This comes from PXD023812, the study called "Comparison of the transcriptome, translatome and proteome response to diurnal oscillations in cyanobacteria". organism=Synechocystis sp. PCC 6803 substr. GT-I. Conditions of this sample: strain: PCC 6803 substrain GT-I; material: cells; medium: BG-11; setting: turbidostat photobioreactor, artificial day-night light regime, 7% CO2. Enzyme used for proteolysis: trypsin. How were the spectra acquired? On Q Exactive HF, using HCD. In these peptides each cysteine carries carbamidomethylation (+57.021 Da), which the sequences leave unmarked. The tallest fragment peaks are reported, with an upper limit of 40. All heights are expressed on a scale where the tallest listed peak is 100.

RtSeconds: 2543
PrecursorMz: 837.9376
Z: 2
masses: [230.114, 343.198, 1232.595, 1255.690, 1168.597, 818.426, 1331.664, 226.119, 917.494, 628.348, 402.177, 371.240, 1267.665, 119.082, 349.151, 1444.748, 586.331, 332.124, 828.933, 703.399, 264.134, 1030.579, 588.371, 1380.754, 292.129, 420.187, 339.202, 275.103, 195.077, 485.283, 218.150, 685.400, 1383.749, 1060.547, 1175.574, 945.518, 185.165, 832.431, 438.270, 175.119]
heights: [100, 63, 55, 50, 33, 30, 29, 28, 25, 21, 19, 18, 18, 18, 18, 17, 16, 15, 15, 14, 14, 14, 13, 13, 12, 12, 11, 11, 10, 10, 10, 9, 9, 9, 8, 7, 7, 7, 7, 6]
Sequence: QYGAPQIVN(deam)DGITVAK (firm, 99%)
PTMs: deamidation on N9 | Theoretical neutral mass: 1673.8625 Da | Precursor error: -1.1 ppm | Explained intensity: 43% | Cleavages seen: 9 of 15 | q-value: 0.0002 | Protein's organism: Synechocystis sp. | Neutral mass: 1673.861 Da
Identified fragments: y2 at 218.150, y6 at 588.371, y7 at 703.399, y8 at 818.426, y9 at 917.494, y10 at 1030.579, y12 at 1255.690, y12^2 at 628.348, y14 at 1383.749, b2 at 292.129, b3 at 349.151, b4 at 420.187, b2-17 at 275.103, b3-17 at 332.124, b4-18 at 402.177, a2 at 264.134, precursor-18^2 at 828.933, internal GAP at 226.119, internal PQI at 339.202, internal PQIV at 438.270